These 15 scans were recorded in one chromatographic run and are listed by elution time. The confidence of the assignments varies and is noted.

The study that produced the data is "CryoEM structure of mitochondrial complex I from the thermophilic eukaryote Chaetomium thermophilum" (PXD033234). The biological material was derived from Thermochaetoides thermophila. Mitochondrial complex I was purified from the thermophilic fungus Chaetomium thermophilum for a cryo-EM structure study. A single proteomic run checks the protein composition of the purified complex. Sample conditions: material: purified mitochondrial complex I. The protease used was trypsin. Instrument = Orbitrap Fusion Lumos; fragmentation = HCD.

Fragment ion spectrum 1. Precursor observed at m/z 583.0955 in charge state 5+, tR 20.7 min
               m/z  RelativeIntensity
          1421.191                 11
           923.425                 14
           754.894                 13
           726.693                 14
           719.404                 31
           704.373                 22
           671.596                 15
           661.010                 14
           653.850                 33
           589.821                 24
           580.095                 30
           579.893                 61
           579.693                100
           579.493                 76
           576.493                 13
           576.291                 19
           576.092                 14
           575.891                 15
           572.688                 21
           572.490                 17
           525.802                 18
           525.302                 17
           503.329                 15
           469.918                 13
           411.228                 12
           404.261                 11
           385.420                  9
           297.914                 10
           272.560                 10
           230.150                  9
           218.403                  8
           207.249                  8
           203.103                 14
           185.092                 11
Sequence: no peptide assigned
Measured neutral mass: 2910.441 Da

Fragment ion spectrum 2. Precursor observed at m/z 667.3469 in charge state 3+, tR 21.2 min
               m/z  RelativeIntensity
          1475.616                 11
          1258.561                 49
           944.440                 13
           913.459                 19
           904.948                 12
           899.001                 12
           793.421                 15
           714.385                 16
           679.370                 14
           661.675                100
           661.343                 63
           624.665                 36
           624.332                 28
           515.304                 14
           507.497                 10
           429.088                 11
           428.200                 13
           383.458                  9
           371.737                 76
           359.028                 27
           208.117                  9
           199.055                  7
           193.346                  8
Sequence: ERESAAATGAAAGDVKPSRR (probable)
Molecular formula: C80H138N30O30 | From protein: Uncharacterized protein (CTHT_0062310, G0SE39) | Measured neutral mass: 1999.019 Da
Labelled peaks:
371.737	y6²⁺
428.200	b9-H2O²⁺
515.304	y4
624.332	y19³⁺
624.665	y19³⁺ 13C
661.343	precursor-H2O³⁺
661.675	precursor-NH3³⁺
714.385	y15²⁺
793.421	y17²⁺
904.948	b19-NH3²⁺
913.459	b19²⁺
944.440	b10
1258.561	b14

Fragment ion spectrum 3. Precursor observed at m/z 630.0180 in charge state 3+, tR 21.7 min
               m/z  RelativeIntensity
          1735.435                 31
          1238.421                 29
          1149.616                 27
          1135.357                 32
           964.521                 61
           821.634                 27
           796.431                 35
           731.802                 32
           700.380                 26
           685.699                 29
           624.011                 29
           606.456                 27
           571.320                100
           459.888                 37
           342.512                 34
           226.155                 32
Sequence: APKPRPSTEPKQPEGIR (uncertain)
Measured neutral mass: 1887.032 Da
Labelled peaks:
571.320	y5
624.011	precursor-H2O³⁺
796.431	y14²⁺
964.521	b9

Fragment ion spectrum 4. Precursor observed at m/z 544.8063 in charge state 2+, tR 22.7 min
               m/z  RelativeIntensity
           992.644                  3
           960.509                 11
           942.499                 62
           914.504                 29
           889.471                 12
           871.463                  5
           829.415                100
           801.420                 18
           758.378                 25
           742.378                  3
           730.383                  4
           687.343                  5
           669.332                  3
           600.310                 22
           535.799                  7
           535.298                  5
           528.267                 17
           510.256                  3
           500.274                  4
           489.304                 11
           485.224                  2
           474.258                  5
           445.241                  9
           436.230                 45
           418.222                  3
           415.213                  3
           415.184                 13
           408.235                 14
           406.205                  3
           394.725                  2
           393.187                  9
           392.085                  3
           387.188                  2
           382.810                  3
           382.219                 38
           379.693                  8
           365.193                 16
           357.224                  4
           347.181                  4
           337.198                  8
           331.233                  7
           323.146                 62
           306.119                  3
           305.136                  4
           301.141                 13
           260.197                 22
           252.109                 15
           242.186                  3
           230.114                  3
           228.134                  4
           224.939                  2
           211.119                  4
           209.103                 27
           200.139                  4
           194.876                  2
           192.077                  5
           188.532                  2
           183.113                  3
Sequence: SLRQDSAALK (probable)
Molecular formula: C45H81N15O16 | From protein: GRIP domain-containing protein (CTHT_0011310, G0S0U9) | Measured neutral mass: 1087.598 Da
Labelled peaks:
183.113	b2-H2O
230.114	internal-SAA
242.186	y2-H2O
260.197	y2
331.233	y3
357.224	b3
379.693	b7²⁺
406.205	b8-H2O²⁺
415.213	b8²⁺
436.230	y8-NH3²⁺
489.304	y5
535.799	precursor-H2O²⁺
600.310	b5
669.332	b6-H2O
687.343	b6
730.383	a7
758.378	b7
801.420	a8
829.415	b8
871.463	y8-NH3
914.504	a9
942.499	b9

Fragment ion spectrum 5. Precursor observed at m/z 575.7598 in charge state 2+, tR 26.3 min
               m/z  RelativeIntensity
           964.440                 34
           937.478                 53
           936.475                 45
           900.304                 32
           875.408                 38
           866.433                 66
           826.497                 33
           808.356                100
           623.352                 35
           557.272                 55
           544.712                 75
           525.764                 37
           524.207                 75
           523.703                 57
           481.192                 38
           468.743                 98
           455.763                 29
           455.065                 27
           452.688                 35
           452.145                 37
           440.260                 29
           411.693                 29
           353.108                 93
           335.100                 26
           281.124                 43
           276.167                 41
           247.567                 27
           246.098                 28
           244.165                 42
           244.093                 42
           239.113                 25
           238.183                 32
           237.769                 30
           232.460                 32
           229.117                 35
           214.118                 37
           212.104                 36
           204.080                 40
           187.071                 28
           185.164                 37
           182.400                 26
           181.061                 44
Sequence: GEGVEQNFDR (uncertain)
Measured neutral mass: 1149.505 Da
Labelled peaks:
187.071	b2
244.093	b3
808.356	y6
964.440	y8

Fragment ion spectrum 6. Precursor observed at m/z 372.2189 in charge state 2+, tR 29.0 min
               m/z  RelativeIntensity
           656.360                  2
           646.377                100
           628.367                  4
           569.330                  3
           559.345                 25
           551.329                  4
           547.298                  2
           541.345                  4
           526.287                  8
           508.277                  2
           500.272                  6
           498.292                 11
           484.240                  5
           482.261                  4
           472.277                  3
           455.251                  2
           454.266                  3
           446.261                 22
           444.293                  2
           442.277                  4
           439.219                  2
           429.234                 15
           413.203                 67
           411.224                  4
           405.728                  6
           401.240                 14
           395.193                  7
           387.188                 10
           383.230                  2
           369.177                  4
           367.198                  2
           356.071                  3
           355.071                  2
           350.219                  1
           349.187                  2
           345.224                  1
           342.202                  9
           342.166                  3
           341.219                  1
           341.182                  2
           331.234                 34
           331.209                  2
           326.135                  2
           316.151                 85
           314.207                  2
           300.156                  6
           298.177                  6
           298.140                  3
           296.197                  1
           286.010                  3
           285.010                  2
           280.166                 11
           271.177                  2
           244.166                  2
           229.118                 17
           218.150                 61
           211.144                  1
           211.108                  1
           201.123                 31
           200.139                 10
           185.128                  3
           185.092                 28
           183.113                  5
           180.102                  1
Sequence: unknown
Measured neutral mass: 742.423 Da

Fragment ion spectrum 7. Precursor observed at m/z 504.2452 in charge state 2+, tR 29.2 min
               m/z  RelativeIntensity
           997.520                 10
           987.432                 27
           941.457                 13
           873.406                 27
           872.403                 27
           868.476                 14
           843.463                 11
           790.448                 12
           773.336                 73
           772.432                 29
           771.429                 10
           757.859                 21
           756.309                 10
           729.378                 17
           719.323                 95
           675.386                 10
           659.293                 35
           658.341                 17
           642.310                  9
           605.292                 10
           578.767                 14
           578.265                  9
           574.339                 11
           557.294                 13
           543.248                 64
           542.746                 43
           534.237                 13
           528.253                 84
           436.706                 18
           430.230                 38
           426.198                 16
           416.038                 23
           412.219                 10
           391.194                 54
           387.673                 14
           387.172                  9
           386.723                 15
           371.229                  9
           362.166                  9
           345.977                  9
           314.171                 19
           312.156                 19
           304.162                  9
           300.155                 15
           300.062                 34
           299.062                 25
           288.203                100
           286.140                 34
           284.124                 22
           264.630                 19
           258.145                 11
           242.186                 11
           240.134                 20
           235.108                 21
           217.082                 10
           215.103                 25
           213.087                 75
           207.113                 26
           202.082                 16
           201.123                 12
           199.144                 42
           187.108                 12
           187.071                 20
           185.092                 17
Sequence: no peptide assigned
Measured neutral mass: 1006.476 Da

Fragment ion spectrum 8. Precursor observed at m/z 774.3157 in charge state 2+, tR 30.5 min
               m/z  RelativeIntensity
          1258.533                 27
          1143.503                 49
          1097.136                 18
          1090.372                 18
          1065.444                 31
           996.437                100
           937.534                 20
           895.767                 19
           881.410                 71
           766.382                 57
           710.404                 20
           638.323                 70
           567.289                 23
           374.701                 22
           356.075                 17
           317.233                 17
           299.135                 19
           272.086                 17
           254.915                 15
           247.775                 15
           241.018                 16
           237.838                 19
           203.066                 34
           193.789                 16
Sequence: DSSDFDDGAATAGYR (secure)
Molecular formula: C63H90N18O28 | From protein: Nucleoporin NUP82 (NUP82, G0S4F3) | Measured neutral mass: 1546.617 Da
Labelled peaks:
203.066	b2
272.086	b3-H2O
567.289	y5
638.323	y6
766.382	y8
881.410	y9
996.437	y10
1143.503	y11
1258.533	y12

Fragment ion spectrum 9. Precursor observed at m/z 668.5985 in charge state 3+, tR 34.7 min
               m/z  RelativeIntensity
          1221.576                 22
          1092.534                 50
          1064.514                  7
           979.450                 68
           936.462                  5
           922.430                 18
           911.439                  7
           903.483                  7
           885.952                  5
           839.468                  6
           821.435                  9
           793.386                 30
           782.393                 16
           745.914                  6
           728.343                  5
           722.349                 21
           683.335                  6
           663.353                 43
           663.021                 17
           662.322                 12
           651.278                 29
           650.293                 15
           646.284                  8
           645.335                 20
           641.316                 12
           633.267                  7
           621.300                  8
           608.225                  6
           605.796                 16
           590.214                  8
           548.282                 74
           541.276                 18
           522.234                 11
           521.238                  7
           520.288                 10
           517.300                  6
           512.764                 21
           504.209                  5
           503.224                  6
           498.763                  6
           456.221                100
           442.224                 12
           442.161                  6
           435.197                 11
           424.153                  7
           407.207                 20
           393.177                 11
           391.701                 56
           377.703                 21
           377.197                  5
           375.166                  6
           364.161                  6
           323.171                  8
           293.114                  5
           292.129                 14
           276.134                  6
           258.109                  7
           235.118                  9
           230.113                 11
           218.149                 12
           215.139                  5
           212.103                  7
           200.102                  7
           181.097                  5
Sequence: unknown
Measured neutral mass: 2002.774 Da
Several fragments fit a peptide of similar m/z: RDYLPHELGEATVDTMR, 3+, precursor 668.33. Ions: y3 407.207, b3 435.197, y4 522.234, b4 548.282, y5 621.300, b5 645.335, y6 722.349, b6 782.393, y7 793.386, b7 911.439, y8 922.430, y9 979.450, y10 1092.534, y11 1221.576

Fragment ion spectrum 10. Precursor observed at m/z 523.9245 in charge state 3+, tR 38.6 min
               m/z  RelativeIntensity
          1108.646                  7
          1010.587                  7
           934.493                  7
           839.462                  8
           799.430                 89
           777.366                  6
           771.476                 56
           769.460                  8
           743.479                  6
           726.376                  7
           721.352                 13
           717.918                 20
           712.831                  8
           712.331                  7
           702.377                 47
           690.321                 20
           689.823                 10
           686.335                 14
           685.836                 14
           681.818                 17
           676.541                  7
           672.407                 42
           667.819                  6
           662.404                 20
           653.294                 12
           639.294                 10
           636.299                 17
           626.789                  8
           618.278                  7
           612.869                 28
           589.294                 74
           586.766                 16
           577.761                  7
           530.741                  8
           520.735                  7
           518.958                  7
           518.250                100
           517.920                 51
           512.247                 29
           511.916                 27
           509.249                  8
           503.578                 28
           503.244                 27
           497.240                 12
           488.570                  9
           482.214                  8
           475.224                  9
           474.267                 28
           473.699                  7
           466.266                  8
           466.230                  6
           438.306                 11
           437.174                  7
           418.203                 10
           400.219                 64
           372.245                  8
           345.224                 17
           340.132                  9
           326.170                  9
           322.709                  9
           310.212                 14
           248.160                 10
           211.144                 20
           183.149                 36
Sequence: unknown
Measured neutral mass: 1568.752 Da
Several fragments fit a peptide of similar m/z: LGYKPLVPLDEAVR, 3+, precursor 523.97. Ions: y3 345.224, y4 474.267, y5 589.294, b6 672.407, y6 702.377, b7 771.476, y7 799.430

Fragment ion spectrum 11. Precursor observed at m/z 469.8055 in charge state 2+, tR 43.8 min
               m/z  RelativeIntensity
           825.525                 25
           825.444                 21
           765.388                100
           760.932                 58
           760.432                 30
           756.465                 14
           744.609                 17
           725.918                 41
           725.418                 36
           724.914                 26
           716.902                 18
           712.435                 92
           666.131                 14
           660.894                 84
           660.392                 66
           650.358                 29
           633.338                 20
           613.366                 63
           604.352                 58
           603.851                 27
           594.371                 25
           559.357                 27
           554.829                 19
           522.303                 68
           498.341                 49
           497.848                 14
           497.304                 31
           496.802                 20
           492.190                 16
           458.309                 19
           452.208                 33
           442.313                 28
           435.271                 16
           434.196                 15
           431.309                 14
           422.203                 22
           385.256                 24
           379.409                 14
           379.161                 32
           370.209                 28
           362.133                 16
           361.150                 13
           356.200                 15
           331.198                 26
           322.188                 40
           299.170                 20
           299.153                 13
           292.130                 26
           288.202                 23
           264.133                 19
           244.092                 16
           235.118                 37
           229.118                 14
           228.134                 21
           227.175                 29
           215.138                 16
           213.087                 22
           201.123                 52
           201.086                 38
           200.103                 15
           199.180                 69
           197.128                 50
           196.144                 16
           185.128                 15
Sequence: ILVDLPLR (probable)
Molecular formula: C44H79N11O11 | From protein: AAA+ ATPase domain-containing protein (CTHT_0001250, G0RZ07) | Measured neutral mass: 937.596 Da
Labelled peaks:
199.180	a2
227.175	b2
288.202	y2
385.256	y3
498.341	y4
613.366	y5
712.435	y6
825.525	y7

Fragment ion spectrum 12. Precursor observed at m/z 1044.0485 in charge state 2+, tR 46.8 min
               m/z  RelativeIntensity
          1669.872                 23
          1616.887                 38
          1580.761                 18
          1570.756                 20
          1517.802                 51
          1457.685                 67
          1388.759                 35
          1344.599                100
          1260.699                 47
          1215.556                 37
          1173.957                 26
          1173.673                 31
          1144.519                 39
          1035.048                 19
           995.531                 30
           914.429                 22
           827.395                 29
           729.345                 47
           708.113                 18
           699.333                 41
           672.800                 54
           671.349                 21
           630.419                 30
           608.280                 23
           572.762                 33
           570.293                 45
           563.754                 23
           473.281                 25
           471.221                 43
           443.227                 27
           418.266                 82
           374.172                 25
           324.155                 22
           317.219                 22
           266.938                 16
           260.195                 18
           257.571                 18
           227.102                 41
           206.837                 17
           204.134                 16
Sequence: no peptide assigned
Measured neutral mass: 2086.082 Da

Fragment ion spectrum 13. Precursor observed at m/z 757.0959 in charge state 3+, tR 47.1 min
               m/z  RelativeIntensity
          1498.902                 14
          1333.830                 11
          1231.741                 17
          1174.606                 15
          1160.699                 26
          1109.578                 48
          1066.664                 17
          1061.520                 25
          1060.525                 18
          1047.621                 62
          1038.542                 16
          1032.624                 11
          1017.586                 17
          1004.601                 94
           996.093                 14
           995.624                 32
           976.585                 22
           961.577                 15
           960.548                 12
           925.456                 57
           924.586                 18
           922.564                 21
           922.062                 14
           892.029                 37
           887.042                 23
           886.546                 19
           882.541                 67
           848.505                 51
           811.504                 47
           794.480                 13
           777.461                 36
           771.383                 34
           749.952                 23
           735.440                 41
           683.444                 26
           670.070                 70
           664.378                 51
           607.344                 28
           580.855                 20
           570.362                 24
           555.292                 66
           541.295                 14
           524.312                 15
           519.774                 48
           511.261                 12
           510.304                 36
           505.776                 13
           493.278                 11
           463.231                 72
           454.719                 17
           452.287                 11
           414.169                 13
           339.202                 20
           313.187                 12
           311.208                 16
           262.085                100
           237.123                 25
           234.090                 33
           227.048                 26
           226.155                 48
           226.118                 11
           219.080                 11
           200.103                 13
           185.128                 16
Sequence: no peptide assigned
Measured neutral mass: 2268.266 Da

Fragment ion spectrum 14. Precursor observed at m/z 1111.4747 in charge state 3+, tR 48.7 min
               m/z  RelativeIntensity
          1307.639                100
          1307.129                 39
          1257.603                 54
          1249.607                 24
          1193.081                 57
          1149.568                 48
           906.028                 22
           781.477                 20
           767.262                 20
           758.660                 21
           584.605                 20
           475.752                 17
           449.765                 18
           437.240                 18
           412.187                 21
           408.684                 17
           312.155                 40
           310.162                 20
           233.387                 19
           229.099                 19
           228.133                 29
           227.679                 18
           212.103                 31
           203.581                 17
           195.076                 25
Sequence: no confident match
Measured neutral mass: 3331.402 Da

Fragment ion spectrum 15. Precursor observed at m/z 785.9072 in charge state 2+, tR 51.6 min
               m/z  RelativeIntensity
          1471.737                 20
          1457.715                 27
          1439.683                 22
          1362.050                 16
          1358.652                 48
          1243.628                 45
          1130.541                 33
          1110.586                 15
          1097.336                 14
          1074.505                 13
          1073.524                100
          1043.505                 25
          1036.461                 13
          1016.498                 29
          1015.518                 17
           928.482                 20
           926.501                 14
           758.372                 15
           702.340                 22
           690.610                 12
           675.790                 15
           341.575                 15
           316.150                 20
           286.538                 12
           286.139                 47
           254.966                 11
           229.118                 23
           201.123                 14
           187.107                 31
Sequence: no confident match
Measured neutral mass: 1569.800 Da